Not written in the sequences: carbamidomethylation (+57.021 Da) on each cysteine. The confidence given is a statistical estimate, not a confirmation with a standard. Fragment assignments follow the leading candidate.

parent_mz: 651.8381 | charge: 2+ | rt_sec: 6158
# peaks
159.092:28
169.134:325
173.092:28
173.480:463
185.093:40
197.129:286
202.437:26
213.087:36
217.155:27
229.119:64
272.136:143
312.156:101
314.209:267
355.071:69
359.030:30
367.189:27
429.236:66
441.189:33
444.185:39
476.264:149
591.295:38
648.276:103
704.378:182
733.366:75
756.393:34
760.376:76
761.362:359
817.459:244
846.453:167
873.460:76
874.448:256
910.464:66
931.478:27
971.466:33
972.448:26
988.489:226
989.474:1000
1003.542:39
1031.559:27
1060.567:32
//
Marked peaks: 217.155 y2 | 314.209 y3 | 429.236 y4 | 272.136 b2 | 444.185 b4 | 648.276 b6 | 761.362 b7 | 874.448 b8 | 989.474 b9 | 971.466 b9-H2O | 972.448 b9-NH3 | 733.366 a7 | 846.453 a8 | 169.134 int. PV-CO | 185.093 int. DP-CO | 197.129 int. PV | 213.087 int. DP | 229.119 int. ID | 312.156 int. DPV
Interpretation: RN(deam)GDFGLIDPVV 0.98
Modified residues: deamidation on N2; Formula: C58H91N15O19; Monoisotopic mass: 1301.6616 Da; Matched intensity: 64%; Backbone bonds with an ion: 7 of 11; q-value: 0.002; Taxon: Nitratidesulfovibrio vulgaris; Observed mass: 1301.662 Da; Order not fixed by the main ion series: R1-N2, G3-D4, F5-G6

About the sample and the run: Sample origin: Nitratidesulfovibrio vulgaris str. Hildenborough. Cell pellets freeze-thaw lysed, deoxycholate, DTT/IAA, in-solution trypsin digestion, BSA spike, C18 ziptip desalting; nanoLC C18 120-min gradient, Orbitrap Fusion positive mode, CID MS2 in ion trap, label-free. The peptides come from proteins digested with trypsin. Fragmentation: HCD; instrument: Orbitrap Fusion.